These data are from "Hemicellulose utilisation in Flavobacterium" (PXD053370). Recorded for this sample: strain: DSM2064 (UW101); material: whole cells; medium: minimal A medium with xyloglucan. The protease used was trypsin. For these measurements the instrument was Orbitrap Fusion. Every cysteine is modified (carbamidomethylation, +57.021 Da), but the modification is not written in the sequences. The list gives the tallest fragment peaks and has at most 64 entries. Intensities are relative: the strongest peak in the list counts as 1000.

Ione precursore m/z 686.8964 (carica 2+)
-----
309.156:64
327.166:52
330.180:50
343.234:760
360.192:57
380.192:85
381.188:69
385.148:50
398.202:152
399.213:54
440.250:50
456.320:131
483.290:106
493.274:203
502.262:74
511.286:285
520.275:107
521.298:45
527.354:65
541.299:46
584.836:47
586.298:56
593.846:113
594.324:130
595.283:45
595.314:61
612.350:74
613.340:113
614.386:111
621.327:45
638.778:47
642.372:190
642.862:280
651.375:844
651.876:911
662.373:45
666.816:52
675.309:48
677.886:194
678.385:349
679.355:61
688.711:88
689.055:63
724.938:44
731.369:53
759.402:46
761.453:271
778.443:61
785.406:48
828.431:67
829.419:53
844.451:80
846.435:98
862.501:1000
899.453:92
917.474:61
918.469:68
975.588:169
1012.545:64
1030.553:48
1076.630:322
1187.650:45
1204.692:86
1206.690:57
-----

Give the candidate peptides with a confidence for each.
{"APQTITFSAIPVK": "99%"}

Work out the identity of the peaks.
309.156 is int PQT-H2O, 327.166 is int PQT, 343.234 is y3, 380.192 is b4-H2O, 398.202 is b4, 440.250 is int PQTI, 456.320 is y4, 483.290 is a5, 493.274 is b5-H2O, 511.286 is b5, 527.354 is y5, 541.299 is int PQTIT, 593.846 is y11-H2O^2, 594.324 is b6-H2O, 614.386 is y6, 642.372 is y12-H2O^2, 642.862 is y12-NH3^2, 651.375 is y12^2, 651.876 is y12^2 13C, 677.886 is precursor-H2O^2, 678.385 is precursor-NH3^2, 759.402 is b7, 761.453 is y7, 828.431 is b8-H2O, 846.435 is b8, 862.501 is y8, 899.453 is b9-H2O, 917.474 is b9, 975.588 is y9, 1012.545 is b10-H2O, 1030.553 is b10, 1076.630 is y10, 1204.692 is y11

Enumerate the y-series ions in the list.
y3, y4, y5, y6, y7, y8, y9, y10, y11 and y12.

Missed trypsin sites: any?
Zero missed sites.